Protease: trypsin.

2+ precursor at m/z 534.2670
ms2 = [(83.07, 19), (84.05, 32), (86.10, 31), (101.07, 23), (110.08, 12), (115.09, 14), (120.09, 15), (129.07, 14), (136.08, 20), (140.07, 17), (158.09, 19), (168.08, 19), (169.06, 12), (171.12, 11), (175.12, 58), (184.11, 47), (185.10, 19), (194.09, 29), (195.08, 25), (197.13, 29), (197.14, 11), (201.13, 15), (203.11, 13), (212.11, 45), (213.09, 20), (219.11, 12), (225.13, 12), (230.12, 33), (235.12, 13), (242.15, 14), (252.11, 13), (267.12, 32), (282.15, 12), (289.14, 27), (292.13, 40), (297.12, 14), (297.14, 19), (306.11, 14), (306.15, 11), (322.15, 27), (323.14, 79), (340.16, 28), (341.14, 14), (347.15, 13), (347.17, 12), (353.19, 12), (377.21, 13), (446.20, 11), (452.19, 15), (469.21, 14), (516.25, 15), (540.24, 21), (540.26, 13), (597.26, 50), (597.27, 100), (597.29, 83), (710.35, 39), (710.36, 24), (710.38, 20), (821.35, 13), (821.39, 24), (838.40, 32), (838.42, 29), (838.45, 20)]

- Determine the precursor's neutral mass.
  Applying (m/z − 1.00728) × 2 yields 1066.519 Da.

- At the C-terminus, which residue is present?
  Arginine (R)

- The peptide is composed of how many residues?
  It has 9 residues.

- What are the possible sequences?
  1. QTQIGAYMR | 0.99

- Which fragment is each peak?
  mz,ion
136.08,Imm-Y
158.09,y1-NH3
212.11,b2-H2O
213.09,b2-NH3
230.12,b2
242.15,int. IGA
289.14,y2-NH3
306.15,y2
340.16,b3-H2O
341.14,b3-NH3
347.17,y6-NH3++
452.19,y3-NH3
540.26,y4
597.27,y5
710.36,y6
821.39,y7-NH3
838.42,y7